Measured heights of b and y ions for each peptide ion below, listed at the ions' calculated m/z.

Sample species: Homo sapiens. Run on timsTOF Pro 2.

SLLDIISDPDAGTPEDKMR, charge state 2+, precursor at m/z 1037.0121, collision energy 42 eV
429.234 761 b4
434.254 999 y3
542.318 936 b5
655.403 682 b6
742.435 872 b7
775.377 650 y6
857.461 206 b8
876.424 872 y7
1004.483 539 y9
1119.510 333 y10
1216.563 444 y11
1331.590 174 y12
1418.622 444 y13
1524.743 349 b15

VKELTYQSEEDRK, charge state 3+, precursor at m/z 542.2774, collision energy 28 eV
228.171 167 b2
303.214 106 y2
357.213 130 b3
367.708 118 b6 2+
382.183 148 y6 2+
418.241 97 y3
431.737 172 b7 2+
446.212 269 y7 2+
470.297 120 b4
527.744 219 y8 2+
547.283 127 y4
571.345 273 b5
578.267 198 y9 2+
634.810 245 y10 2+
661.809 54 b11 2+
676.326 108 y5
699.331 999 y11 2+
734.408 236 b6
763.358 601 y6
763.378 353 y12 2+
862.467 87 b7
891.417 365 y7
949.499 68 b8
1054.480 238 y8
1078.542 59 b9
1155.528 141 y9

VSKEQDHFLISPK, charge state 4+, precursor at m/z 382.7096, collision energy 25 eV
331.198 582 y3
344.169 999 b6 2+
412.698 524 b7 2+
421.250 718 y7 2+
444.282 747 y4
486.233 805 b8 2+
607.314 776 y10 2+
671.362 223 y11 2+
687.331 97 b6
704.434 388 y6
956.520 427 y8
971.458 233 b8

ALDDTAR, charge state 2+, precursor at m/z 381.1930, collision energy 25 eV
347.204 455 y3
462.231 999 y4
516.230 213 b5
577.258 800 y5
690.342 242 y6

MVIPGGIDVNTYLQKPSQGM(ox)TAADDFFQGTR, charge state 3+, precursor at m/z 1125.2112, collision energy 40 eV
231.116 197 b2
344.200 369 b3
498.274 696 b5
555.296 999 b6
608.315 336 y5
668.380 360 b7
755.383 418 y6
783.407 172 b8
870.410 188 y7
872.883 279 y16 2+
882.475 106 b9
936.931 483 y17 2+
971.509 770 b18 2+
985.437 180 y8
996.518 352 b10
1000.960 737 y18 2+
1056.474 328 y9
1097.566 82 b11
1127.512 532 y10
1139.034 213 y20 2+
1159.580 410 b22 2+
1189.558 360 y21 2+
1246.579 418 y22 2+
1252.612 213 b24 2+
1260.629 344 b12
1353.627 164 y24 2+
1373.713 344 b13
1410.169 647 y25 2+
1467.190 483 y27 2+
1515.717 786 y28 2+

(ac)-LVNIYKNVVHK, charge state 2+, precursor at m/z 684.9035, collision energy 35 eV
284.172 215 y2
369.213 568 b3
482.297 287 b4
482.309 359 y4
724.446 281 y6
887.499 999 b7
887.510 359 y7
1000.594 170 y8
1085.635 372 b9

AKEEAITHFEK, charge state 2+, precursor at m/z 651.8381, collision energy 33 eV
423.224 298 y3
529.262 856 b5
642.346 791 b6
661.330 519 y5
774.414 493 y6
845.452 999 y7
880.452 350 b8
974.494 298 y8
1027.521 571 b9
1103.537 545 y9